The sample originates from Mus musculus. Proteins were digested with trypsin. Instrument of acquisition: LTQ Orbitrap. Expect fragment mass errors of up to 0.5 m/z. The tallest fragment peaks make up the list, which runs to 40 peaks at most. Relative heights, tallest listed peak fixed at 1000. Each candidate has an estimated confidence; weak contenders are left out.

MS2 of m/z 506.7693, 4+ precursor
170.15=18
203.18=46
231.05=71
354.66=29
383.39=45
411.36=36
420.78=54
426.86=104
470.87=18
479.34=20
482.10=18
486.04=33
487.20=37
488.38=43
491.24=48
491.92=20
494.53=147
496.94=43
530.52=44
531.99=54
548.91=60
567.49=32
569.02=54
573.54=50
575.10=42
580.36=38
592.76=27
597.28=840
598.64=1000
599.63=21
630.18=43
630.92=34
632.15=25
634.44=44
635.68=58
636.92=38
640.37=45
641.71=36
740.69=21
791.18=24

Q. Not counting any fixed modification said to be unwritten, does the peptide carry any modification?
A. Yes, the peptide carries a heavy SILAC label on R18.

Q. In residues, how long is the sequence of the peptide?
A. 18 residues in total.

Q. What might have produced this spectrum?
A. TEAEIAHIALETLEGHQR[+6.0201]
Estimated confidence: high

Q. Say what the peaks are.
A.
- a2, 203.18
- b2, 231.05
- y13(3+), 494.53
- y10(2+), 580.36
- b6-H2O, 597.28
- y16(3+), 598.64
- b12(2+), 640.37

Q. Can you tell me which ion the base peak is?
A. Peak at m/z 598.64, assigned y16(3+): the last 16 residues (AEIAHIALETLEGHQR), charge 3+.

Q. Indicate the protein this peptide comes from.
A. Flotillin-1 (Flot1, O08917), residues 92 to 109; number of other genes with the same peptide: 1.

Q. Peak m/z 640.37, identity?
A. You are looking at b12(2+) at m/z 640.37, which corresponds to the first 12 residues (TEAEIAHIALET), charge 2+.